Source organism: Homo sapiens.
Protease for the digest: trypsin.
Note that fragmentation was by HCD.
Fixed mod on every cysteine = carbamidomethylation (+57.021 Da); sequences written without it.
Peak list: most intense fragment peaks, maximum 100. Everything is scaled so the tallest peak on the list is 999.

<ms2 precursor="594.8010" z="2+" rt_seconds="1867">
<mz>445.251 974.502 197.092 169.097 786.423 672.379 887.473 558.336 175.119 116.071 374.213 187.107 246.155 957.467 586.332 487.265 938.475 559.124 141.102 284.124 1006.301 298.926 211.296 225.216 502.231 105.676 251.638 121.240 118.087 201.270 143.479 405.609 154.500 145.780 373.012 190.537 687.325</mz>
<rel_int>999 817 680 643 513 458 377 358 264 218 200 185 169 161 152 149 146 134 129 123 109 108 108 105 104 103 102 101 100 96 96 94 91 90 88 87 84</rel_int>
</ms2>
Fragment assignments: 175.119 is y(1), 246.155 is y(2), 374.213 is y(3), 445.251 is y(4), 558.336 is y(5), 672.379 is y(6), 786.423 is y(7), 887.473 is y(8), 974.502 is y(9), 957.467 is y(9)-NH3, 197.092 is b(2)-H2O, 284.124 is b(3)-H2O, 116.071 is a(1), 187.107 is a(2)
Rank 1: (+42.01)-TASTNNIAQAR (near certain, 99%)
Modified residues: acetylation on the N-terminus; Precursor mass error: -1.7 ppm; Protein match: Guanine nucleotide-binding protein G(I)/G(S)/G(O) subunit gamma-12 (GNG12, Q9UBI6); Taxon: Homo sapiens; Neutral mass: 1187.587 Da